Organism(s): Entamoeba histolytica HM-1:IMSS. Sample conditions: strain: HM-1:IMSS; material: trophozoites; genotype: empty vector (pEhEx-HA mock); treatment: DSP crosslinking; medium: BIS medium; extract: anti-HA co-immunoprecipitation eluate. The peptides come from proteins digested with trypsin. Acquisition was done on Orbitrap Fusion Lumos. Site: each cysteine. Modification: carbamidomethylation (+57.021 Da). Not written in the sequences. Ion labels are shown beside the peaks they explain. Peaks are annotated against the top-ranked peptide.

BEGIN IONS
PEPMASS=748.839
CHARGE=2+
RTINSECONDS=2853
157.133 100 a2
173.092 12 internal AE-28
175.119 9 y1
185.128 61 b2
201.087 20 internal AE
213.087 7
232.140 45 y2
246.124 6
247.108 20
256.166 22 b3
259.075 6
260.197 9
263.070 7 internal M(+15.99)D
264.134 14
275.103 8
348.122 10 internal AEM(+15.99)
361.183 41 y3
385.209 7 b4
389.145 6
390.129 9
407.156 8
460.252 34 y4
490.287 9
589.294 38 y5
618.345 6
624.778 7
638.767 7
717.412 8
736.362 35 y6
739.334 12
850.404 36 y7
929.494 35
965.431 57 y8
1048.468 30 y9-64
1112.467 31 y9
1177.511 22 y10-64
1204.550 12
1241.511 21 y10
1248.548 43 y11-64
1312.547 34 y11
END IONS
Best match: AIAEM(+15.99)DNFEVEGR
Match confidence: 99%
PTMs: oxidation on M5; Formula: C62H97N17O24S; Calculated monoisotopic mass: 1495.6613 Da; Matched intensity: 79%; Bond coverage: 11 of 12; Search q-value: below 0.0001; Observed mass: 1495.663 Da; Residues whose order the peaks leave open: A1-I2